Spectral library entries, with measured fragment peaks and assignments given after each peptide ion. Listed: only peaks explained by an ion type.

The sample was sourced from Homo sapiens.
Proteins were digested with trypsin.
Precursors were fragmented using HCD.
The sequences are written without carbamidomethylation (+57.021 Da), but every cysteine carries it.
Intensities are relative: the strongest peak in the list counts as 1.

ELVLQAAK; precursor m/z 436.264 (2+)
- [129.102,0.19] y1-H2O
- [130.086,0.09] y1-NH3
- [147.113,0.17] y1
- [185.165,0.51] internal-LV-CO
- [200.103,0.04] internal-QA
- [200.139,0.03] y2-H2O
- [213.159,0.18] internal-LV
- [214.154,0.11] internal-LQ-CO
- [215.139,0.49] a2
- [218.150,0.15] y2
- [225.123,0.12] b2-H2O
- [242.150,0.18] internal-LQ
- [243.133,0.15] b2
- [265.668,0.03] y5 2+
- [271.140,0.07] internal-QAA
- [289.186,0.39] y3
- [313.187,0.11] internal-LQA
- [315.202,0.05] y6 2+
- [324.191,0.14] b3-H2O
- [341.218,0.06] internal-VLQ
- [384.221,0.06] internal-LQAA
- [399.234,0.16] y4-H2O
- [400.218,0.28] y4-NH3
- [412.254,0.03] internal-VLQA
- [417.245,0.68] y4
- [513.305,0.05] y5-NH3
- [530.329,1.00] y5
- [629.397,0.75] y6
- [742.483,0.04] y7
Conf.: very high